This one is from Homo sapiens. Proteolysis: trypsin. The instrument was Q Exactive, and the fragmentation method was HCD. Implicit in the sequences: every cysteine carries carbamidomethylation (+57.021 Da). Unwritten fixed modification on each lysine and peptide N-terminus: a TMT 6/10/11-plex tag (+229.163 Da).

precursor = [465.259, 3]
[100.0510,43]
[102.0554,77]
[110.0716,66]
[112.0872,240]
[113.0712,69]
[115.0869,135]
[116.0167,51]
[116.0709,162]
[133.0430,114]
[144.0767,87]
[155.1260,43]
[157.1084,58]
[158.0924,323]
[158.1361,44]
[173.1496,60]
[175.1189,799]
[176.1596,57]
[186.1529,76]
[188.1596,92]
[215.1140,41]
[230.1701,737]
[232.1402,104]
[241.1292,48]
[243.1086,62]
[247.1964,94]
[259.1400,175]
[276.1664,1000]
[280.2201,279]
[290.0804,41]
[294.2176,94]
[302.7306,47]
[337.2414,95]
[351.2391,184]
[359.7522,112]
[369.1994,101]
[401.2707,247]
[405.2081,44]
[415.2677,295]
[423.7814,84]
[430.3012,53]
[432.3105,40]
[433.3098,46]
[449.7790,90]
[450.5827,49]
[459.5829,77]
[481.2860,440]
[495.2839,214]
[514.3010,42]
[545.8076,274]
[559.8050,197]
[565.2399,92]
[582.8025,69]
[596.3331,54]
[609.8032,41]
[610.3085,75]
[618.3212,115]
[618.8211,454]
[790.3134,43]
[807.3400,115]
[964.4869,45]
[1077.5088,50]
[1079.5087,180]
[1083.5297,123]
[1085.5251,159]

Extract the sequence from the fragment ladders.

Precursor: m/z 465.259; charge: 3+; neutral mass: 1392.755 Da.

Starting from water plus a proton (19.018), the y series reads from the C-terminus:
y1 175.1189: +156.1011 = R
y2 276.1664: +101.0475 = T
y3 405.2081: +129.0417 = E
y4 565.2399: +160.0318 = C(+57.02)
y6 807.3400: +242.1001 = tentatively N + Q, order unknown
From the last y ion up to MH+: 586.42 = K(+229.16) with the terminal +229.16

Partial sequence: K<242.1001>CETR.

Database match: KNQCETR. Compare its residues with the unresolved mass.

The gap of 242.1001 is NQ, calculated 242.102.
Peptide mass: 1392.755 Da (calculated).

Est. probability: 99%
Matched peaks: 276.1664 y2; 175.1189 y1; 230.1701 whole tag; 158.0924 y1-NH3; 415.2677 b3++; 112.0872 immonium R-NH3; 495.2839 b4++; 559.8050 b5++; 351.2391 b2++; 259.1400 y2-NH3; 807.3400 y6; 133.0430 immonium C(cam); 294.2176 b1++; 565.2399 y4; 459.5829 precursor-NH3+++; 102.0554 immonium E; 157.1084 y1-H2O; 405.2081 y3; 790.3134 y6-NH3